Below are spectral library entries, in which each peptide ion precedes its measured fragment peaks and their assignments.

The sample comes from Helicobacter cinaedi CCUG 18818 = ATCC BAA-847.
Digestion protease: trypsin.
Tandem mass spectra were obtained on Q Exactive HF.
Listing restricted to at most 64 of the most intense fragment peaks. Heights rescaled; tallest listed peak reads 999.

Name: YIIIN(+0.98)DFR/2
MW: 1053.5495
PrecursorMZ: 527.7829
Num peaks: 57
102.055 24
110.072 38
115.087 13
116.052 11
119.049 17
120.081 133 immonium F
120.965 11
129.102 78
130.086 24
133.560 11
135.045 30
136.076 727 immonium Y
136.088 31
137.060 31
138.591 12
143.118 27
144.779 14
147.113 46
153.252 12
157.133 22
158.092 29 y1-NH3
161.921 12
171.112 17
175.120 118 y1
185.127 15
185.166 17
190.098 20
199.181 125 int(II-CO)
214.579 21
214.599 31
215.138 35
217.137 25
227.175 51 int(II)
245.131 21
249.136 16
249.160 921 a2
251.151 16
277.154 314 b2
282.146 22
303.999 26
304.039 33
305.161 61 y2-NH3
322.188 999 y2
429.247 23
437.216 268 y3
438.729 15
477.349 18
534.229 18 y4-H2O
535.216 62 y4-NH3
552.241 359 y4
648.295 27 y5-NH3
657.332 18
665.324 340 y5
733.594 18
778.410 450 y6
891.493 44 y7
1029.517 17
P(correct): 0.99

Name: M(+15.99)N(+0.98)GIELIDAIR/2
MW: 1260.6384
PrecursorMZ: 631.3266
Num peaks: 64
102.056 46 immonium E
110.072 163
120.081 234
127.087 42
129.102 282
130.087 71
136.076 146
137.060 78
143.118 139 int(GI-CO)
147.113 101
153.066 73
157.133 69 int(AI-CO)
158.092 42 y1-NH3
169.097 43
169.133 44
171.113 76 int(GI)
173.129 75
175.119 250 y1
183.113 50
185.128 63 int(AI)
197.129 57
199.072 80 b2-CH4SO
199.181 46
200.139 57
201.124 65
214.120 68
215.139 71 int(IE-CO)
217.063 130
219.148 46
228.062 43
228.135 117
243.134 82 int(IE)
245.059 90 b2-H2O
256.092 108 b3-CH4SO
258.145 92
260.196 62
271.178 43 y2-NH3
286.141 62 int(N(+0.98)GI)
288.204 57 y2
295.140 52
302.081 95 b3-H2O
304.001 117
304.044 60
320.091 119 b3
323.170 104
341.141 43
341.181 83
359.240 414 y3
369.179 145 b4-CH4SO
387.170 89
405.183 98
474.267 327 y4
498.222 79 b5-CH4SO
587.352 464 y5
700.436 529 y6
811.469 221 y7-H2O
829.476 999 y7
888.469 49
942.562 223 y8
999.584 336 y9
1001.572 57
1106.569 47
1114.608 211 y10
1124.597 84
P(correct): 0.99

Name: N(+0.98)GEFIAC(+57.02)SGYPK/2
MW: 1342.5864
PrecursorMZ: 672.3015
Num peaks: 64
102.056 234 immonium E
104.053 324
110.072 78
120.081 344 immonium F
127.050 149
129.102 502 y1-H2O
130.086 126 y1-NH3
133.043 74 immonium C(cam)
136.076 124 immonium Y
143.118 187
145.061 201 a2
147.113 271 y1
173.056 309 b2
187.071 93 int(GE)
187.108 258
199.181 297
217.137 81
226.155 185 y2-H2O
227.175 174
231.113 67
233.165 154
234.146 140
243.133 119
244.166 859 y2
256.093 78
274.103 159 a3
276.154 89
277.120 167 int(EF)
284.089 106 b3-H2O
302.098 769 b3
303.105 82
304.033 80
304.097 143
305.093 76 int(C(+57.02)SG)
349.173 88
370.161 80
403.160 143
407.228 135 y3
421.170 162 a4
431.158 68 b4-H2O
449.167 378 b4
464.251 108 y4
496.241 168
511.195 178
517.230 72
534.255 82 y5-NH3
539.192 123
551.283 178 y5
624.280 76
625.291 89
700.433 65
711.313 300 y6
782.350 999 y7
813.351 130
815.511 97
816.512 103
856.518 119
874.487 66
895.435 456 y8
910.361 89
927.389 214
1003.527 69
1042.504 222 y9
1116.608 72
P(correct): 0.98

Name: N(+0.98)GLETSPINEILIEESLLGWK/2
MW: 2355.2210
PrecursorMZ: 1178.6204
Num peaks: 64
120.081 201
129.102 210 y1-H2O
136.076 144
138.055 347
147.113 223 y1
159.092 203 immonium W
183.149 346 int(PI-CO)
204.087 142
211.144 278 int(PI)
213.087 173
240.135 175
243.135 263 int(LE)
244.092 115 int(NE)
251.102 140
258.144 362 a3
279.098 118
281.142 175
286.140 345 b3
300.156 151 int(GLE)
304.021 415
325.188 229 int(PIN)
326.173 226 int(LET-H2O)
333.192 190 y2
344.184 133 int(LET)
357.177 205 int(INE)
369.178 143
387.188 190 a4
390.213 757 y3
415.186 296 b4
438.202 135
454.228 519 int(PINE)
498.217 348 b5-H2O
503.298 445 y4
516.229 226 b5
557.251 140
567.239 303
567.317 232 int(PINEI)
568.226 147
585.252 372 b6-H2O
603.260 191 b6
616.382 229 y5
680.397 217 int(PINEIL)
685.373 120
703.418 330 y6
793.480 178
813.401 141 b8
818.429 112
832.451 403 y7
961.499 864 y8
1028.593 459
1056.503 155 b10
1074.588 765 y9
1120.568 140
1160.587 246
1175.658 188
1187.666 999 y10
1300.772 504 y11
1301.750 246
1429.769 275 y12
1433.830 123
1543.817 369 y13
1703.852 119
1753.955 531 y15
1842.011 112
P(correct): 0.98